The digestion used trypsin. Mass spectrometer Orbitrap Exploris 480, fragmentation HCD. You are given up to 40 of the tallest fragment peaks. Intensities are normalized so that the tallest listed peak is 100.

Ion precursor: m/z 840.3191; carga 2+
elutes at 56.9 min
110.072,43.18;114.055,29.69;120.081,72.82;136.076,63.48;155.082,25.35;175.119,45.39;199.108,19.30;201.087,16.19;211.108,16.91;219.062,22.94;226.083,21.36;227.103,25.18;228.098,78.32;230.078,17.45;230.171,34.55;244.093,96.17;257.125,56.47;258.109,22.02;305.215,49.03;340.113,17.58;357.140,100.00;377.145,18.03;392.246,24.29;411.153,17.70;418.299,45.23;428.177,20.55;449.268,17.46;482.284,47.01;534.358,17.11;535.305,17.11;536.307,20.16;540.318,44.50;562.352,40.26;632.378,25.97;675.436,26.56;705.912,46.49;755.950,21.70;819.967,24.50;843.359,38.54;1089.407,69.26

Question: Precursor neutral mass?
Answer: 1678.624 Da, found by subtracting 1.00728 from the m/z and multiplying the difference by 2.

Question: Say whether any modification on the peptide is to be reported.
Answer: Yes. Modification list: acetylation on the N-terminus, methylthio (MMTS) blocking on C7 and methylthio (MMTS) blocking on C9.

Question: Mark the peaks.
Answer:
y1 +R 175.119
y4 +IGH 482.284
y7 +PC[Methylthio]D 843.359
y9 +PC[Methylthio] 1089.407
b1 +[Acetyl]-A 114.055
b2 +N 228.098
b3 +E 357.140
b4 +A 428.177
b3-NH3 340.113
b4-NH3 411.153
imm. H 110.072
imm. Y 136.076

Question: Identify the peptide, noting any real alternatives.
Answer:
1. [Acetyl]-ANEAYPC[Methylthio]PC[Methylthio]DIGHR, probability 99%

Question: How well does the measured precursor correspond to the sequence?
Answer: Since the calculated m/z is 840.3253, the error works out to -7.4 ppm.

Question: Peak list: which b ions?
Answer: b1, b2, b3 and b4.

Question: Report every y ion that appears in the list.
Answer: y1, y4, y7 and y9.